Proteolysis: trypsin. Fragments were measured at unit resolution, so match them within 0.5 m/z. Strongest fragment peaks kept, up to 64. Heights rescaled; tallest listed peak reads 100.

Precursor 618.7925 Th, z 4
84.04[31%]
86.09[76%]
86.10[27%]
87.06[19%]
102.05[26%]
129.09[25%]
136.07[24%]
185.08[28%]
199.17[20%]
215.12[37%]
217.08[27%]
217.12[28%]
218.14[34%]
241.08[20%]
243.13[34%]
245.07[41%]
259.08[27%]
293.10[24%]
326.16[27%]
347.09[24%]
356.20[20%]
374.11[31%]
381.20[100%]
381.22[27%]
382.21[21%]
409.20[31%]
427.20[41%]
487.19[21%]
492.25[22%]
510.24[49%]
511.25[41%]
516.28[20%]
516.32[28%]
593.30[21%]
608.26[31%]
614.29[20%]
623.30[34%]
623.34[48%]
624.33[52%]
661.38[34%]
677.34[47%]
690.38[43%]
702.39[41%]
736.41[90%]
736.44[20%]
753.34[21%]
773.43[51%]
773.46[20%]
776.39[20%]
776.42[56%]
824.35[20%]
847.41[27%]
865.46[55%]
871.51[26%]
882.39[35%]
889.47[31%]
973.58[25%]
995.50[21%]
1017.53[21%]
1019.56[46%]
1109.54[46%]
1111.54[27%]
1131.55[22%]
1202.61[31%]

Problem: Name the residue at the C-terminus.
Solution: K, lysine.

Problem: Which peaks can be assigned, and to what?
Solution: 381.20 [y_3], 736.41 [y_6], 86.09 [imm(L/I)], 776.42 [b_7], 865.46 [y_7], 510.24 [y_4], 623.34 [y_5], 677.34 [b_6], 1109.54 [y_9], 427.20 [b_4], 218.14 [y_2], 889.47 [b_8], 409.20 [b_4-18], 185.08 [a_2], 847.41 [y_7-18], 326.16 [b_3], 871.51 [b_8-18], 129.09 [y_1-18], 136.07 [imm(Y)], 492.25 [y_4-18], 614.29 [precursor-18^4+]

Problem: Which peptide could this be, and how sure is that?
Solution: DPLTIHVLENC[Carbamidomethyl]ADEELLEYAK, 0.99

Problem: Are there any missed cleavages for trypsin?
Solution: Missed cleavages: none.

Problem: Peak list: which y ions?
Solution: y2, y3, y4, y5, y6, y7 and y9.

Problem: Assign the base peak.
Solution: Assignment for m/z 381.20: y_3, i.e. the last 3 residues (YAK), charge 1+.